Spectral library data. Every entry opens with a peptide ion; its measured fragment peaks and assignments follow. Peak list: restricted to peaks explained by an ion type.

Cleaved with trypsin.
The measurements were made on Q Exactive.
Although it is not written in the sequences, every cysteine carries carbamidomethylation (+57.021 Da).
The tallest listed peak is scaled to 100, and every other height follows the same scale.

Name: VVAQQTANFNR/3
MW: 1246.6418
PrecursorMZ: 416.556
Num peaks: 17
101.070 6 immonium Q
120.082 100 immonium F
158.093 3 y1-NH3
171.150 15 a2
175.119 10 y1
199.145 8 b2
200.104 6 int(AQ)
270.183 2 b3
272.137 3 y2-NH3
289.163 3 y2
436.232 4 y3
533.248 5 y4-NH3
550.275 15 y4
621.315 7 y5
722.363 3 y6
832.409 2 y7-H2O
850.416 2 y7
Match confidence: near certain, 99%

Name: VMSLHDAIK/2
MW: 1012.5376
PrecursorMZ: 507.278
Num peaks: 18
104.054 100 immonium M
110.072 48 immonium H
129.103 19 y1-H2O
130.087 27 y1-NH3
147.113 30 y1
203.122 95 a2
231.117 20 b2
318.147 9 b3
320.172 7 int(SLH-H2O)
324.130 18 int(HDA)
331.235 9 y3
338.182 12 int(SLH)
437.215 17 int(LHDA)
446.262 23 y4
453.210 23 int(SLHD)
457.742 9 y8^2+
583.320 32 y5
914.483 18 y8
Match confidence: near certain, 99%

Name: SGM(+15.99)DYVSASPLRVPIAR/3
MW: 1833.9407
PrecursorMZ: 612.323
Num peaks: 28
112.087 2 immonium R-NH3
136.076 16 immonium Y
145.060 3 b2
158.092 3 y1-NH3
159.076 3 int(SA)
175.119 27 y1
197.130 2 int(VP)
228.097 4 b3-CH4SO
251.101 5 int(DY-CO)
263.069 8 int(M(+15.99)D)
279.097 7 int(DY)
292.095 4 b3
320.092 3 int(GM(+15.99)D)
343.125 5 b4-CH4SO
407.125 4 b4
456.291 8 y4
461.302 3 y8^2+
504.814 3 y9^2+
555.353 2 y5
694.431 2 y6-NH3
904.571 25 y8-NH3
991.600 11 y9-NH3
1079.671 12 y10
1149.680 2 y11-NH3
1166.700 100 y11
1265.770 88 y12
1428.831 62 y13
1543.858 56 y14
Match confidence: near certain, 99%

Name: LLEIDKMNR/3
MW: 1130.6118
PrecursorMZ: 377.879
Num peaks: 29
102.054 14 immonium E
104.054 3 immonium M
112.087 6 immonium R-NH3
175.119 30 y1
199.181 38 a2
201.124 3 int(ID-CO)
215.140 73 int(LE-CO)
225.124 5 int(LE-H2O)
227.175 4 b2
229.117 2 int(ID)
243.134 24 int(LE)
244.130 9 int(DK)
246.092 2 int(MN)
266.140 7 y4-NH3^2+
272.136 9 y2-NH3
289.163 19 y2
375.170 3 int(DKM)
403.176 6 y3-NH3
420.204 55 y3
509.769 2 y8^2+
531.272 8 y4-NH3
548.299 89 y4
645.314 3 y5-H2O
646.300 17 y5-NH3
663.327 100 y5
759.385 2 y6-NH3
776.409 42 y6
887.444 26 y7-H2O
905.453 8 y7
Match confidence: near certain, 99%

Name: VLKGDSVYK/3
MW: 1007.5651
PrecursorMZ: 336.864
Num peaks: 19
101.108 1 immonium K
129.103 76 y1-H2O
130.087 14 y1-NH3
136.076 100 immonium Y
147.113 18 y1
185.165 3 a2
242.078 3 int(GDS-H2O)
260.089 5 int(GDS)
292.165 3 y2-H2O
301.152 2 int(KGD)
310.177 21 y2
359.157 2 int(GDSV)
388.186 1 int(KGDS)
390.202 3 y7-NH3^2+
496.279 6 y4
600.341 1 b6
650.316 2 y6-H2O
668.328 18 y6
796.422 10 y7
Match confidence: near certain, 99%